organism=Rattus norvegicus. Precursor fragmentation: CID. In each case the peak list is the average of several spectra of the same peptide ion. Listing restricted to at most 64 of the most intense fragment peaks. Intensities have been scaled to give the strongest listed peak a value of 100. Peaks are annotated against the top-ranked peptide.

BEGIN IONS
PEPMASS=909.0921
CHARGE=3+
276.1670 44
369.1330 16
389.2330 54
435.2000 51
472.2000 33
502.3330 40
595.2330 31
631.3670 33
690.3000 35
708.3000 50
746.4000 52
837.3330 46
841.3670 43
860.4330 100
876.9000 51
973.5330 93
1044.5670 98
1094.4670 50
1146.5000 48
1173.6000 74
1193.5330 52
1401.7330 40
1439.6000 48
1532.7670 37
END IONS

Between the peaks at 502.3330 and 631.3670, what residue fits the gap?
The two peaks differ by 129.0340; this matches glutamate (E), residue mass 129.0426.

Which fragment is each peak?
276.1670 [y2] | 389.2330 [y3] | 502.3330 [y4] | 631.3670 [y5] | 746.4000 [y6] | 860.4330 [y7] | 973.5330 [y8] | 1044.5670 [y9] | 1173.6000 [y10] | 1401.7330 [y12] | 1532.7670 [y13] | 595.2330 [b5] | 708.3000 [b6] | 837.3330 [b7] | 1094.4670 [b9] | 1193.5330 [b10] | 1439.6000 [b12] | 690.3000 [b6-H2O]

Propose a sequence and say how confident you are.
TTC[+57.0215]TMLEEQVMDLEALNDELLEK (0.99)

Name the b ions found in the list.
b5, b6, b7, b9, b10 and b12.

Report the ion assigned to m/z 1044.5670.
m/z 1044.5670 is assigned as y9, that is, the last 9 residues (ALNDELLEK), charge 1+.

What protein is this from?
Citron rho-interacting kinase (Cit, E9PSL7), residues 1058 to 1080.